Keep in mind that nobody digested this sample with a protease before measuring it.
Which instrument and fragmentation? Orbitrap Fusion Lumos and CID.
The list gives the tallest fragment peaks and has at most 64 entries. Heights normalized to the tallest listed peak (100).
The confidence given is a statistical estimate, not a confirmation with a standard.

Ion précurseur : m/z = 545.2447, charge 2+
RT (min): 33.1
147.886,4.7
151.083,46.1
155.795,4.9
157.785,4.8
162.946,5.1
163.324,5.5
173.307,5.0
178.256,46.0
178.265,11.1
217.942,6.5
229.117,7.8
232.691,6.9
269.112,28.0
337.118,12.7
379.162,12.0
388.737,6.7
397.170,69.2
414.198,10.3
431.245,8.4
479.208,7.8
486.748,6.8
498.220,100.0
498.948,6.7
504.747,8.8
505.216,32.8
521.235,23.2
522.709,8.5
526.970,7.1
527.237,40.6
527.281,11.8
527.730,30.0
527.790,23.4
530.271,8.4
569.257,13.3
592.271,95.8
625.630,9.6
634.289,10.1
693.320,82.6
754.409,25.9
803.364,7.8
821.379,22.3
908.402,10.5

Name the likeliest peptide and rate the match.
YTQQATQSY - very strong

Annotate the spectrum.
y2 at 269.11, y3-H2O at 379.16, y3 at 397.17, y4 at 498.22, b4 at 521.24, y5 at 569.26, b5 at 592.27, b6 at 693.32, b7-H2O at 803.36, b7 at 821.38, b8 at 908.40

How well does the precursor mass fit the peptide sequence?
The mass error is -2.4 ppm, as the calculated m/z is 545.2460.